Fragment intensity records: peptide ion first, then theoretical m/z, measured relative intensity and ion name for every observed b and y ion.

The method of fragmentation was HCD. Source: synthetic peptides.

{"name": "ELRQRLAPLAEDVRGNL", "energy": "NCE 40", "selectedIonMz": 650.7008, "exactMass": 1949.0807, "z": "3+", "peaks": {"132.102": [22, "y1"], "243.134": [10, "b2"], "342.201": [26, "b5^2"], "399.235": [9, "b3"], "434.262": [12, "b7^2"], "482.788": [5, "b8^2"], "527.294": [4, "b4"], "539.330": [8, "b9^2"], "558.336": [99, "y5"], "574.849": [14, "b10^2"], "639.370": [20, "b11^2"], "673.363": [12, "y6"], "696.883": [100, "b12^2"], "746.418": [6, "b13^2"], "776.434": [4, "y14^2"], "802.405": [16, "y7"], "873.442": [40, "y8"], "986.527": [18, "y9"], "1083.579": [23, "y10"], "1154.616": [4, "y11"]}}

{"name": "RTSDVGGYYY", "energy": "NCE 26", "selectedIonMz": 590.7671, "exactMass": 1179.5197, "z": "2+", "peaks": {"182.081": [33, "y1"], "308.656": [1, "b6^2"], "337.167": [2, "b7^2"], "345.145": [33, "y2"], "418.698": [5, "b8^2"], "460.215": [3, "b4"], "500.230": [2, "b9^2"], "508.208": [1, "y3"], "559.283": [5, "b5"], "616.305": [3, "b6"], "622.251": [1, "y5"], "673.326": [25, "b7"], "836.390": [100, "b8"], "999.453": [49, "b9"]}}

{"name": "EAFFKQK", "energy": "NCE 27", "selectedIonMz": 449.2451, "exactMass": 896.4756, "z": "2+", "peaks": {"147.113": [42, "y1"], "201.087": [55, "b2"], "275.171": [43, "y2"], "275.671": [15, "y4^2"], "348.155": [13, "b3"], "349.205": [93, "y5^2"], "384.724": [35, "y6^2"], "403.266": [73, "y3"], "495.224": [3, "b4"], "550.335": [100, "y4"], "697.403": [98, "y5"], "751.377": [19, "b6"], "768.440": [16, "y6"]}}

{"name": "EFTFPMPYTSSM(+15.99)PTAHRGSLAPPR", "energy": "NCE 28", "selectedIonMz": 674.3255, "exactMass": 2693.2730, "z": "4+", "peaks": {"175.119": [5, "y1"], "277.118": [12, "b2"], "378.166": [7, "b3"], "420.570": [3, "y12^3"], "469.582": [1, "y13^3"], "525.234": [2, "b4"], "531.302": [3, "y10^2"], "561.286": [5, "y16^3"], "581.826": [3, "y11^2"], "615.641": [3, "y17^3"], "622.287": [2, "b5"], "630.352": [40, "y12^2"], "647.992": [100, "y18^3"], "691.672": [16, "y19^3"], "703.870": [6, "y13^2"], "724.023": [33, "y20^3"], "747.386": [8, "y14^2"], "753.328": [2, "b6"], "773.045": [15, "y21^3"], "790.902": [14, "y15^2"], "841.426": [18, "y16^2"], "922.957": [7, "y17^2"], "971.484": [49, "y18^2"], "1037.004": [2, "y19^2"], "1085.530": [4, "y20^2"]}}

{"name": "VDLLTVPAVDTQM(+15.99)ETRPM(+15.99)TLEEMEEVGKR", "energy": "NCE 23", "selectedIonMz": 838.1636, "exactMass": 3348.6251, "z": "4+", "peaks": {"175.119": [4, "y1"], "215.103": [4, "b2"], "328.187": [14, "b3"], "441.271": [5, "b4"], "542.318": [5, "b5"], "641.387": [5, "b6"], "871.405": [4, "y22^3"], "903.756": [100, "y23^3"], "936.779": [10, "y24^3"], "941.983": [4, "b17^2"], "970.461": [3, "y25^3"], "1008.156": [2, "y26^3"], "1015.500": [2, "b18^2"], "1049.484": [5, "y17^2"], "1113.514": [2, "y18^2"], "1164.037": [3, "y19^2"], "1221.551": [6, "y20^2"], "1271.085": [3, "y21^2"], "1355.130": [9, "y23^2"]}}